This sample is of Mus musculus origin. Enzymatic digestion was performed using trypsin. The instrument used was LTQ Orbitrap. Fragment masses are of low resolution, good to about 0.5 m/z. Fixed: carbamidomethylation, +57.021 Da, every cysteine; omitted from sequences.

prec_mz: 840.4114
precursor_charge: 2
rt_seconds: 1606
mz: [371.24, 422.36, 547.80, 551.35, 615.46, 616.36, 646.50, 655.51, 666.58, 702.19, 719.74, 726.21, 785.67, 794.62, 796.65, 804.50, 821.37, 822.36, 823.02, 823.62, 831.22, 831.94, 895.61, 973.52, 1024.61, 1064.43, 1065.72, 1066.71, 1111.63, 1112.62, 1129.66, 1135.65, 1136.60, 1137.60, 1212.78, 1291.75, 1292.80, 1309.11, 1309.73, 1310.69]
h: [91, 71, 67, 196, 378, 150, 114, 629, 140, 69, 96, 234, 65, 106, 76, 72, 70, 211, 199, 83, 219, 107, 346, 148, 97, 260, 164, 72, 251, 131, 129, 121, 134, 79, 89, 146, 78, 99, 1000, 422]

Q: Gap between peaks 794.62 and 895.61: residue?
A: Between the peaks lies a gap of 100.99, matching threonine (T), for which the residue mass is 101.05.

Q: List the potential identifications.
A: LGAEPTSETQDELQR[+6.0201]
Probability correct: 0.99

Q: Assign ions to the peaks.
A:
| m/z | ion |
|---|---|
| 371.24 | b4 |
| 422.36 | y3 |
| 551.35 | b6-H2O or y4 |
| 646.50 | y11-H2O 2+ |
| 655.51 | y11 2+ |
| 666.58 | y5 |
| 785.67 | b8 |
| 794.62 | y6 |
| 895.61 | y7 |
| 1024.61 | y8 |
| 1111.63 | y9 |
| 1129.66 | b11 |
| 1212.78 | y10 |
| 1291.75 | y11-H2O |
| 1309.73 | y11 |
| 1310.69 | y11 M+1 |

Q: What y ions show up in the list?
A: y3, y5, y6, y7, y8, y9, y10 and y11.

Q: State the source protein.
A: Nuclear valosin-containing protein-like (Nvl, Q9DBY8), residues 515 to 529.

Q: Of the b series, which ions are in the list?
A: b4, b8 and b11.

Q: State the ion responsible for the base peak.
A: m/z 1309.73 is y11: the last 11 residues (PTSETQDELQR), charge 1+.